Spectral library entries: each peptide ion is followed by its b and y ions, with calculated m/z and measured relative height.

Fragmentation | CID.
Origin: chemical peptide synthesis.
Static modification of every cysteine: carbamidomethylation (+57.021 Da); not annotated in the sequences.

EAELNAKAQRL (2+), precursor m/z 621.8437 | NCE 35
(201.087, 3.45) <b2>
(288.203, 13.79) <y2>
(330.130, 17.24) <b3>
(400.741, 17.24) <y7++>
(416.262, 24.13) <y3>
(457.283, 62.06) <y8++>
(487.299, 100.00) <y4>
(521.804, 51.71) <y9++>
(556.296, 79.30) <b10++>
(557.257, 48.27) <b5>
(615.394, 51.71) <y5>
(628.294, 6.90) <b6>
(686.431, 51.71) <y6>
(800.474, 68.95) <y7>
(827.426, 10.35) <b8>
(913.558, 24.13) <y8>
(955.484, 6.90) <b9>
(1042.600, 6.90) <y9>

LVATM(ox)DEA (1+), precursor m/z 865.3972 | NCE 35
(334.124, 2.00) <y3>
(481.160, 18.01) <y4>
(532.280, 12.00) <b5>
(582.208, 60.01) <y5>
(647.307, 43.99) <b6>
(653.245, 62.01) <y6>
(752.313, 1.00) <y7>
(776.349, 100.00) <b7>

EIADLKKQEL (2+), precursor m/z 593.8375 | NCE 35
(243.134, 21.00) <b2>
(261.145, 6.00) <y2>
(314.171, 2.00) <b3>
(335.692, 1.00) <b6++>
(389.203, 12.00) <y3>
(429.198, 3.00) <b4>
(437.256, 1.00) <y7++>
(463.769, 8.00) <b8++>
(472.774, 5.00) <y8++>
(517.298, 26.00) <y4>
(528.290, 100.00) <b9++>
(529.316, 9.00) <y9++>
(542.282, 2.00) <b5>
(670.377, 41.99) <b6>
(798.472, 56.98) <b7>
(873.504, 3.00) <y7>
(926.531, 24.00) <b8>
(944.541, 1.00) <y8>
(1055.573, 2.00) <b9>

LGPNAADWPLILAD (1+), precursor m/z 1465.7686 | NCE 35
(524.283, 3.00) <b6>
(639.310, 5.00) <b7>
(641.387, 13.00) <y6>
(825.389, 37.01) <b8>
(827.466, 34.01) <y7>
(922.442, 5.00) <b9>
(942.493, 2.00) <y8>
(1013.530, 1.00) <y9>
(1035.526, 18.99) <b10>
(1084.567, 1.00) <y10>
(1148.610, 100.00) <b11>
(1261.694, 73.00) <b12>
(1295.663, 12.00) <y12>
(1332.731, 62.99) <b13>
(1352.684, 1.00) <y13>

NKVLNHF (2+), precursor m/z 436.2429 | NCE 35
(166.086, 8.20) <y1>
(243.145, 32.79) <b2>
(285.174, 1.64) <b5++>
(303.145, 14.76) <y2>
(342.214, 40.99) <b3>
(353.703, 32.79) <b6++>
(379.221, 16.39) <y6++>
(417.188, 21.31) <y3>
(455.298, 13.11) <b4>
(530.272, 67.24) <y4>
(569.341, 4.92) <b5>
(629.341, 100.00) <y5>
(706.399, 9.84) <b6>

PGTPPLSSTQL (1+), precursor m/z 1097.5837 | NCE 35
(535.272, 2.00) <y5>
(563.319, 6.00) <b6>
(648.356, 2.00) <y6>
(650.351, 6.00) <b7>
(737.383, 3.00) <b8>
(745.409, 6.00) <y7>
(838.430, 3.00) <b9>
(842.462, 100.00) <y8>
(943.509, 11.00) <y9>
(966.489, 16.00) <b10>
(1000.531, 2.00) <y10>

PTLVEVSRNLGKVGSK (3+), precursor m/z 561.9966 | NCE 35
(199.108, 6.59) <b2>
(291.166, 2.20) <y3>
(312.192, 6.59) <b3>
(390.235, 5.49) <y4>
(401.743, 1.10) <y8++>
(411.260, 6.59) <b4>
(441.756, 7.69) <b8++>
(479.793, 4.39) <y9++>
(498.777, 12.08) <b9++>
(518.330, 6.59) <y5>
(523.309, 12.08) <y10++>
(540.303, 9.89) <b5>
(555.319, 3.30) <b10++>
(572.844, 20.87) <y11++>
(575.351, 10.99) <y6>
(583.830, 1.10) <b11++>
(637.365, 45.04) <y12++>
(639.371, 5.49) <b6>
(647.878, 4.39) <b12++>
(686.899, 50.54) <y13++>
(688.435, 8.79) <y7>
(697.412, 8.79) <b13++>
(726.403, 2.20) <b7>
(743.441, 100.00) <y14++>
(769.438, 6.59) <b15++>
(793.965, 94.48) <y15++>
(802.478, 5.49) <y8>
(996.547, 1.10) <b9>

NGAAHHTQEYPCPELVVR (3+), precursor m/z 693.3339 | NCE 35
(243.109, 2.00) <b3>
(308.195, 3.00) <y5++>
(314.146, 5.00) <b4>
(345.159, 2.00) <b7++>
(356.721, 3.00) <y6++>
(409.189, 4.00) <b8++>
(436.737, 3.00) <y7++>
(451.205, 2.00) <b5>
(473.710, 38.99) <b9++>
(485.263, 75.00) <y8++>
(486.340, 9.00) <y4>
(555.242, 87.01) <b10++>
(566.795, 11.00) <y9++>
(588.264, 7.00) <b6>
(603.768, 10.00) <b11++>
(615.382, 2.00) <y5>
(631.316, 9.00) <y10++>
(683.783, 79.00) <b12++>
(712.435, 50.00) <y6>
(745.869, 2.00) <y12++>
(796.831, 5.00) <b14++>
(814.398, 5.00) <y13++>
(817.370, 4.00) <b8>
(853.373, 4.00) <b15++>
(872.466, 11.00) <y7>
(882.928, 5.00) <y14++>
(902.907, 7.00) <b16++>
(918.446, 13.00) <y15++>
(946.413, 10.00) <b9>
(952.441, 6.00) <b17++>
(953.965, 6.00) <y16++>
(969.519, 100.00) <y8>
(982.476, 1.00) <y17++>
(1109.476, 42.99) <b10>
(1132.582, 5.00) <y9>
(1261.625, 3.00) <y10>

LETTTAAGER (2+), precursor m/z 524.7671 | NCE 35
(175.119, 3.00) <y1>
(243.134, 35.01) <b2>
(304.162, 2.00) <y2>
(344.182, 9.00) <b3>
(361.183, 18.99) <y3>
(403.704, 5.00) <y8++>
(432.220, 23.00) <y4>
(445.229, 4.00) <b4>
(468.225, 3.00) <y9++>
(503.257, 25.00) <y5>
(546.277, 6.00) <b5>
(604.305, 21.00) <y6>
(617.314, 8.00) <b6>
(688.351, 6.00) <b7>
(705.353, 18.99) <y7>
(806.400, 100.00) <y8>
(874.415, 3.00) <b9>
(935.443, 3.00) <y9>

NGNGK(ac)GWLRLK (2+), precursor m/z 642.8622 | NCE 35
(257.124, 3.00) <b5++>
(260.197, 14.00) <y2>
(285.635, 6.00) <b6++>
(286.115, 5.00) <b3>
(343.136, 10.00) <b4>
(358.234, 1.00) <y5++>
(378.675, 2.00) <b7++>
(386.745, 2.00) <y6++>
(416.298, 54.98) <y3>
(435.217, 4.00) <b8++>
(471.798, 9.00) <y7++>
(500.309, 32.01) <y8++>
(513.242, 31.01) <b5>
(529.382, 95.02) <y4>
(557.330, 87.99) <y9++>
(569.809, 13.00) <b10++>
(570.263, 14.00) <b6>
(585.841, 79.00) <y10++>
(715.461, 31.01) <y5>
(756.342, 8.00) <b7>
(772.483, 100.00) <y6>
(869.426, 7.00) <b8>
(942.588, 18.01) <y7>
(999.610, 45.00) <y8>
(1025.528, 32.01) <b9>
(1113.653, 5.00) <y9>
(1138.612, 24.00) <b10>

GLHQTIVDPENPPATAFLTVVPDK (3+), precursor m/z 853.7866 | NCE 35
(359.193, 22.00) <y3>
(458.261, 15.00) <y4>
(537.278, 2.00) <b5>
(545.811, 2.00) <y10++>
(557.329, 5.00) <y5>
(602.801, 15.00) <b11++>
(629.856, 3.00) <y12++>
(650.362, 5.00) <b6>
(651.328, 11.00) <b12++>
(658.377, 11.00) <y6>
(678.382, 100.00) <y13++>
(699.854, 1.00) <b13++>
(735.404, 29.00) <y14++>
(749.430, 10.00) <b7>
(771.461, 7.00) <y7>
(785.897, 10.00) <b15++>
(799.925, 2.00) <y15++>
(821.415, 14.00) <b16++>
(864.457, 17.00) <b8>
(894.949, 4.00) <b17++>
(905.965, 9.00) <y17++>
(918.529, 12.00) <y8>
(951.491, 11.00) <b18++>
(955.499, 3.00) <y18++>
(961.510, 2.00) <b9>
(989.567, 10.00) <y9>
(1002.015, 6.00) <b19++>
(1051.549, 13.00) <b20++>
(1090.614, 23.00) <y10>
(1101.084, 52.00) <b21++>
(1161.651, 2.00) <y11>
(1204.596, 58.01) <b11>
(1207.124, 6.00) <b23++>
(1258.704, 23.00) <y12>
(1355.757, 20.00) <y13>
(1469.800, 3.00) <y14>

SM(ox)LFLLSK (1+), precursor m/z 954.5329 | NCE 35
(347.229, 40.31) <y3>
(348.159, 41.80) <b3>
(460.313, 74.61) <y4>
(495.227, 40.31) <b4>
(607.381, 59.72) <y5>
(608.311, 100.00) <b5>
(720.465, 68.65) <y6>
(721.395, 100.00) <b6>
(808.427, 67.19) <b7>
(867.501, 8.95) <y7>

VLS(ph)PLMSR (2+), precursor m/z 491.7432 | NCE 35
(175.119, 2.00) <y1>
(213.160, 9.00) <b2>
(262.151, 6.00) <y2>
(302.168, 1.00) <y5++>
(380.158, 15.00) <b3>
(385.667, 2.00) <y6++>
(393.191, 9.00) <y3>
(442.209, 100.00) <y7++>
(477.211, 2.00) <b4>
(506.276, 2.00) <y4>
(590.295, 2.00) <b5>
(603.328, 24.00) <y5>
(770.327, 26.00) <y6>